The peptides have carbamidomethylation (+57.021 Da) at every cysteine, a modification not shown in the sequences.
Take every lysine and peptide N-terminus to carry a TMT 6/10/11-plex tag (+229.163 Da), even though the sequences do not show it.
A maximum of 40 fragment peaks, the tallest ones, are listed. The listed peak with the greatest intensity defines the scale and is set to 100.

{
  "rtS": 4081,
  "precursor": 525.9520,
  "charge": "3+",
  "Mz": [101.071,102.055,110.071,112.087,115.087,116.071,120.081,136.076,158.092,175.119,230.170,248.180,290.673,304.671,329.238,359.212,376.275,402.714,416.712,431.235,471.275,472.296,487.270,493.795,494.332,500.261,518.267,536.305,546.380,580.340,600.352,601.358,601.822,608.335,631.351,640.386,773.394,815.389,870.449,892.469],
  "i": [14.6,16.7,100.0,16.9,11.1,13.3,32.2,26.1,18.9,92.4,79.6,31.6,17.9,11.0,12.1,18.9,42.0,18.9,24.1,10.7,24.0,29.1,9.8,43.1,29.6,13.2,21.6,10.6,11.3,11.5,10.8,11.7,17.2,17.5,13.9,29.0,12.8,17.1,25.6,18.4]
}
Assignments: y1 +R 175.119, y4 +GAQ 431.235, y5 +S 518.267, y6 +L 631.351, b5^2 416.712, b9^2 601.822, y1-NH3 158.092, y5-H2O 500.261, b5-NH3 815.389, imm Q 101.071, imm E 102.055, imm R-NH3 112.087, cleaved tag 230.170
Top candidate: MRGEEILSGAQR (almost certain, 99%)
PTMs: only the fixed ones | Chemical formula: C62[13C]4H115N20[15N]O21S | Error: -3.8 ppm | Source protein: Aspartate--tRNA ligase, cytoplasmic (Dars1, Q922B2) | Taxon: Mus musculus | Precursor neutral mass: 1574.834 Da

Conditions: Sample source (organism): Mus musculus. Primary mouse lung fibroblasts were adapted for two weeks to different temperatures and medium osmolarities to study proteome and phosphoproteome adaptation to changes in water potential. Ten samples (five conditions in duplicate) were TMT-labelled, pooled and fractionated. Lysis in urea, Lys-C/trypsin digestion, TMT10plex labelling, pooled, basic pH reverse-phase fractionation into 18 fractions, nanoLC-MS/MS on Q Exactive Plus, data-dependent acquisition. Sample details: material: primary lung fibroblasts; tmt channels: control, hypoosmotic, hyperosmotic, low temperature, high temperature (duplicates) mixed in one run. Digestion of the proteins employed trypsin. Ions fragmented via HCD.